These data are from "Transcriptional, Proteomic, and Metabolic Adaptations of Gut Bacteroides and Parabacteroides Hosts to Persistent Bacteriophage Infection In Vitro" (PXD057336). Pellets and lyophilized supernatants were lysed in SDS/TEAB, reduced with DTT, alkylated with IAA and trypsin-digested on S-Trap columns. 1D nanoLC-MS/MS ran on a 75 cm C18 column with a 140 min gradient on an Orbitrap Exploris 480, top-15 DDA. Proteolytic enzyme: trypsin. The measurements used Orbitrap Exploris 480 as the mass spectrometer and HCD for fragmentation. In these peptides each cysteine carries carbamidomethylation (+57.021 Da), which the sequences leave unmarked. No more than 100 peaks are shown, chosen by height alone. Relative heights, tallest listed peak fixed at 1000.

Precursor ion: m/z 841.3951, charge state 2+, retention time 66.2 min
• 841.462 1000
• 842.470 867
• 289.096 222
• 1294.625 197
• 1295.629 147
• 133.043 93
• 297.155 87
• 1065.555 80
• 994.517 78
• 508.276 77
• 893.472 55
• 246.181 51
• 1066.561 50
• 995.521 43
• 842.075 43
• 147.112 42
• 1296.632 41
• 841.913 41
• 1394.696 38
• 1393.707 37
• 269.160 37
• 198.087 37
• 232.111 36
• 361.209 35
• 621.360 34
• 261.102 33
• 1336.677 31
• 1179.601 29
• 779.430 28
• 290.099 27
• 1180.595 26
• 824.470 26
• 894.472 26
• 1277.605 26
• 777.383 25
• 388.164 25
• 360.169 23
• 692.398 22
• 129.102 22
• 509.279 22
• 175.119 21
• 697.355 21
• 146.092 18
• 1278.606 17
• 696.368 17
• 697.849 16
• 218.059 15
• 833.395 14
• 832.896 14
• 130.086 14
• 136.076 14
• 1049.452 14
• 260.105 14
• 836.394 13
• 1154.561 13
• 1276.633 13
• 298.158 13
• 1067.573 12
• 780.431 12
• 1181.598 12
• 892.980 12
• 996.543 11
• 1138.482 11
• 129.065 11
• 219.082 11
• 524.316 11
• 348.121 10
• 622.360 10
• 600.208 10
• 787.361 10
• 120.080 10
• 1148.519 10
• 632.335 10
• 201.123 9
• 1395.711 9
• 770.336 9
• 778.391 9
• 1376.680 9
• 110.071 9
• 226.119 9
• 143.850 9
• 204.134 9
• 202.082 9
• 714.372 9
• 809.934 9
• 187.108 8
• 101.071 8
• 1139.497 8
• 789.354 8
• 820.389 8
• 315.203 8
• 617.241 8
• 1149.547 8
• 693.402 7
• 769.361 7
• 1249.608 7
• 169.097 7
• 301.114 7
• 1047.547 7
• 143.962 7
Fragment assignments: 147.112 -> y1+; 246.181 -> y2+; 361.209 -> y3+; 508.276 -> y4+; 621.360 -> y5+; 692.398 -> y6+; 779.430 -> y7+; 893.472 -> y8+; 994.517 -> y9+; 1065.555 -> y10+; 1179.601 -> y11+; 1294.625 -> y12+; 1393.707 -> y13+; 697.355 -> y13++; 129.065 -> b2+; 289.096 -> b3+; 388.164 -> b4+; 617.241 -> b6+; 129.102 -> y1-H2O+; 130.086 -> y1-NH3+; 1047.547 -> y10-H2O+; 1277.605 -> y12-NH3+; 1376.680 -> y13-NH3+; 600.208 -> b6-NH3+; 101.071 -> a2+; 261.102 -> a3+; 360.169 -> a4+; 202.082 -> int. NS; 218.059 -> int. GC; 232.111 -> int. CV-CO; 260.105 -> int. CV; 301.114 -> int. N[+0.9840]NA; 120.080 -> imm F; 133.043 -> imm C(cam); 290.099 -> b3+ isotope; 509.279 -> y4+ isotope; 622.360 -> y5+ isotope; 693.402 -> y6+ isotope; 780.431 -> y7+ isotope; 894.472 -> y8+ isotope; 995.521 -> y9+ isotope; 1066.561 -> y10+ isotope; 1067.573 -> y10+ 2nd isotope; 1180.595 -> y11+ isotope; 1181.598 -> y11+ 2nd isotope; 1278.606 -> y12-NH3+ isotope; 1295.629 -> y12+ isotope; 1296.632 -> y12+ 2nd isotope
Possible identities:
1. AGCVN[+0.9840]NATNSAIFDVK (0.95)
Formula: C70H112N20O26S; Calculated mass: 1680.7777 Da; Intensity explained: 41%; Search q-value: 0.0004; Precursor neutral mass: 1680.776 Da; Order taken from the database: A1-G2